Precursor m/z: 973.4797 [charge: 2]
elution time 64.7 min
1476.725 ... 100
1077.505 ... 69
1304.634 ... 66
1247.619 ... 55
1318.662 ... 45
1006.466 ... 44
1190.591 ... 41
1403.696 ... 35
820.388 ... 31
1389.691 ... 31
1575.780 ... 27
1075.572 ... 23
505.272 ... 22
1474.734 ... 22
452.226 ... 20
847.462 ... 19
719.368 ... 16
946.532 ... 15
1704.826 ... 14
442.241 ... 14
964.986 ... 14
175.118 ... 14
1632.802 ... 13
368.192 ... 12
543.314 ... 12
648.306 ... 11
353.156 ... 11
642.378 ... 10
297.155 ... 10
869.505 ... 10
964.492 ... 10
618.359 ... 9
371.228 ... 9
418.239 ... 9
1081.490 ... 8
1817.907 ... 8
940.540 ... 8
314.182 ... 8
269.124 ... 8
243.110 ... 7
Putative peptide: GAGGAGVSAAGDEVQTLSGSVR
Probability: 0.99
Molecular formula: C78H132N26O32; Monoisotopic mass: 1944.9501 Da; Explained intensity: 52%; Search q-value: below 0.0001; Protein match: Sphingosine-1-phosphate transporter SPNS2 (SPNS2, Q8IVW8); Protein's organism: Homo sapiens; Neutral mass: 1944.945 Da; Residues whose order the peaks leave open: G1-A2, Q15-T16, G19-V21
Matched peaks:
1476.725 ... 100 y15+
1077.505 ... 69 ?
1304.634 ... 66 ?
1247.619 ... 55 y12+
1318.662 ... 45 y13+
1006.466 ... 44 ?
1190.591 ... 41 y11+
1403.696 ... 35 ?
820.388 ... 31 ?
1389.691 ... 31 y14+
1575.780 ... 27 y16+
1075.572 ... 23 y10+
505.272 ... 22 y5+
1474.734 ... 22 ?
452.226 ... 20 b7-H2O+
847.462 ... 19 y8+
719.368 ... 16 ?
946.532 ... 15 y9+
1704.826 ... 14 ?
442.241 ... 14 ?
964.986 ... 14 ?
175.118 ... 14 y1+
1632.802 ... 13 y17+
368.192 ... 12 ?
543.314 ... 12 ?
648.306 ... 11 ?
353.156 ... 11 b6-H2O+
642.378 ... 10 ?
297.155 ... 10 ?
869.505 ... 10 ?
964.492 ... 10 ?
618.359 ... 9 y6+
371.228 ... 9 ?
418.239 ... 9 y4+
1081.490 ... 8 b14-H2O+
1817.907 ... 8 y20+
940.540 ... 8 ?
314.182 ... 8 ?
269.124 ... 8 ?
243.110 ... 7 b4+

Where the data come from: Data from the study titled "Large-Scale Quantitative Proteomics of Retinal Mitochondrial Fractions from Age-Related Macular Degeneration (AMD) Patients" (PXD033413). organism=Homo sapiens. Sample details: material: retinal pigment epithelium, organelle-enriched fraction; clinical group: no AMD (Minnesota Grading System stage 1). Protein cleavage by trypsin. Measurements were performed with Orbitrap Fusion Lumos as the instrument.